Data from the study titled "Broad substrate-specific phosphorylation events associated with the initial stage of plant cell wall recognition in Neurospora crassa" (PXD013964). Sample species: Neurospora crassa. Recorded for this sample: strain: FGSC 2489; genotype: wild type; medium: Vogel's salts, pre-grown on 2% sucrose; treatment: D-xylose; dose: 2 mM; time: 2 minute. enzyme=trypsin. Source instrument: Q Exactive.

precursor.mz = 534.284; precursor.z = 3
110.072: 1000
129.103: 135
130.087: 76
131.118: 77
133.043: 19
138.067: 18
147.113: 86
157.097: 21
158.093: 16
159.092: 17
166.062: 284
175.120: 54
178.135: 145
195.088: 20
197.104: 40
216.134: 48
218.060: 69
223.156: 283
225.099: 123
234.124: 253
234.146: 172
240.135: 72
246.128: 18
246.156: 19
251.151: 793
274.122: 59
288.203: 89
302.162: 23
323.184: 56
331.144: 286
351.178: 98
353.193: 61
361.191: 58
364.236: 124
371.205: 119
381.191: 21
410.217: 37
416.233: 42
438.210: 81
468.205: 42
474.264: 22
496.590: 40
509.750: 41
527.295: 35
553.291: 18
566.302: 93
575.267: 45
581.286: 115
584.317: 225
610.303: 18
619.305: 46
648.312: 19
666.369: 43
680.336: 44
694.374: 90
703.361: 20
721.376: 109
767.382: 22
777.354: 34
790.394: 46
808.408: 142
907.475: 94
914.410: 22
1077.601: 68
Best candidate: LHLC(+57.02)GLVSHGGVHSK
Conf.: confident
Elemental formula: C69H113N23O19S | Monoisotopic mass: 1599.8304 Da | Cleavages seen: 12 of 14 | From protein: 2,3-bisphosphoglycerate-independent phosphoglycerate mutase (emp-6, Q7S5B2) | Position in protein: 116-130 | Taxon: Neurospora crassa | Neutral mass: 1599.830 Da | Residues whose order the peaks leave open: C4-G5, G11-V12
Assignments: immonium H 110.072 | y1-18 129.103 | y1-17 130.087 | immonium C(cam) 133.043 | y1 147.113 | int(GV) 157.097 | int(HG) 195.088 | int(SH-28) 197.104 | y2-18 216.134 | int(C(+57.02)G) 218.060 | a2 223.156 | int(SH) 225.099 | y2 234.146 | int(LC(+57.02)-28) 246.128 | b2 251.151 | int(LC(+57.02)) 274.122 | int(LC(+57.02)G) 331.144 | int(HGGV) 351.178 | y3-18 353.193 | y7(2+) 361.191 | b3 364.236 | y3 371.205 | int(VSHG) 381.191 | int(HLC(+57.02)G) 468.205 | y14(3+) 496.590 | y5 527.295 | a5 553.291 | y6-18 566.302 | b5 581.286 | y6 584.317 | y12-18(2+) 610.303 | y12(2+) 619.305 | b6 694.374 | y7-18 703.361 | y7 721.376 | y8-18 790.394 | y8 808.408 | y9 907.475